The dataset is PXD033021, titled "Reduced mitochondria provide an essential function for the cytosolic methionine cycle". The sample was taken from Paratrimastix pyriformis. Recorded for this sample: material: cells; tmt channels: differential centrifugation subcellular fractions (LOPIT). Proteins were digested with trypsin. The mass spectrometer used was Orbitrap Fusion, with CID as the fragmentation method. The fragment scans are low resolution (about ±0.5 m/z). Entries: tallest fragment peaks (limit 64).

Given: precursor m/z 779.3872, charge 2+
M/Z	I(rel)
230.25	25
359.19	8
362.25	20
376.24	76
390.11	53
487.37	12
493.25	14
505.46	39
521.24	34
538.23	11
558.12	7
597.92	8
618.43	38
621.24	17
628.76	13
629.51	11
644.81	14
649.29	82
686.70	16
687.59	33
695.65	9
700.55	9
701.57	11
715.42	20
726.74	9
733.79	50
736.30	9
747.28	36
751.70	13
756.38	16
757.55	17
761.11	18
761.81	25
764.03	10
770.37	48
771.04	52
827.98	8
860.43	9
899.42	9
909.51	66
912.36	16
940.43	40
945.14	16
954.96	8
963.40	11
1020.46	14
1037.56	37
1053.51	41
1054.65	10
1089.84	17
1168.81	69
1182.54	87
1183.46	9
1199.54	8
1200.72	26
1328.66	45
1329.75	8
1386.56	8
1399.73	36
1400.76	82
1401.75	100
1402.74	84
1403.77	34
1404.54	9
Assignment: [+229.1629]-C[+57.0215]MQMC[+57.0215]IEK[+229.1629] [0.99]
Chemical formula: C58[13C]8H114N14[15N]2O18S4 | Bonds covered: 5 of 7 | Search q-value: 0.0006 | Species: Paratrimastix pyriformis
Peak assignments: 376.24 (y1) | 505.46 (y2) | 618.43 (y3) | 909.51 (y5) | 1037.56 (y6) | 521.24 (b2) | 649.29 (b3) | 940.43 (b5) | 1053.51 (b6) | 1182.54 (b7) | 359.19 (y1-NH3) | 487.37 (y2-H2O) | 1020.46 (y6-NH3) | 362.25 (a1) | 493.25 (a2) | 621.24 (a3) | 912.36 (a5) | 390.11 (b1 or y4²⁺) | 770.37 (precursor-H2O²⁺) | 1054.65 (b6 iso1) | 1183.46 (b7 iso1)